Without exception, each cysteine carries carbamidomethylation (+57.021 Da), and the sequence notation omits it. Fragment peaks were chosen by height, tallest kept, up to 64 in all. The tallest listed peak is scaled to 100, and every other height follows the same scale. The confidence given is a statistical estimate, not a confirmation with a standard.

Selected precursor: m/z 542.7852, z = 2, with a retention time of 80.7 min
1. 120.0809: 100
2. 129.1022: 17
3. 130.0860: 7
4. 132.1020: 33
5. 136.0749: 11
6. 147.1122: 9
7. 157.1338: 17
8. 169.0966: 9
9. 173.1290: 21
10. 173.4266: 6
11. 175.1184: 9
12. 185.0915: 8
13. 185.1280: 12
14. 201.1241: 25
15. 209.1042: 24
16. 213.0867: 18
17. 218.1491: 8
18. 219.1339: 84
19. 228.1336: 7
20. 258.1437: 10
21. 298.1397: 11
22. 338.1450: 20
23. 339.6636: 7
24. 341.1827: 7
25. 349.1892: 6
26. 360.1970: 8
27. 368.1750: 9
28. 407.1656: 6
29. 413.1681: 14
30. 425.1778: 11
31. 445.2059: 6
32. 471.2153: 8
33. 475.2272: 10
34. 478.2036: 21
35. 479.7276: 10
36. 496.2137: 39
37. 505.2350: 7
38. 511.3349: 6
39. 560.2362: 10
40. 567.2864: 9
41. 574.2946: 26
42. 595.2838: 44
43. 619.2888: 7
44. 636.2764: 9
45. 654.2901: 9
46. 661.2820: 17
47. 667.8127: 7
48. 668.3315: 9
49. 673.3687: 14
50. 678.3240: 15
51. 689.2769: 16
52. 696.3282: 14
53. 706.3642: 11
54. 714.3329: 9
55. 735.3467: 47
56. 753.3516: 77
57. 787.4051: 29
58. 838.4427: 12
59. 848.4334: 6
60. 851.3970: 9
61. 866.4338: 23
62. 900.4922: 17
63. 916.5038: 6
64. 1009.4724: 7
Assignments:
- y1, 132.1020
- y2, 219.1339
- b2, 209.1042
- b3, 338.1450
- b4, 425.1778
- b5, 496.2137
- b6, 595.2838
- b7, 696.3282
- b8, 753.3516
- b9, 866.4338
- y2-H2O, 201.1241
- b4-H2O, 407.1656
- b5-H2O, 478.2036
- b7-H2O, 678.3240
- b7-H2O^2, 339.6636
- b8-H2O, 735.3467
- b8-H2O^2, 368.1750
- b9-H2O, 848.4334
- a6, 567.2864
- a7, 668.3315
- a9, 838.4427
- internal SAV, 258.1437
First choice: AHESAVTGLSL [near certain]
Modifications: none; Formula: C46H77N13O17; Calculated monoisotopic mass: 1083.5560 Da; Precursor error: -0.2 ppm; Matched intensity: 49%; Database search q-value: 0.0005; Species: Homo sapiens; Measured neutral mass: 1083.556 Da; Stretches of unproven order: A1-H2

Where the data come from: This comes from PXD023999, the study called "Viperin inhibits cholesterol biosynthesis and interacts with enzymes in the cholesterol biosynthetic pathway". Sample organism: Homo sapiens. Recorded for this sample: strain: HEK293T; material: cells; genotype: 3x-FLAG-viperin overexpression; treatment: anti-FLAG pull-down; extract: anti-FLAG immunoprecipitation. Digested with trypsin. Fragment spectra were generated by HCD and measured on Orbitrap Fusion.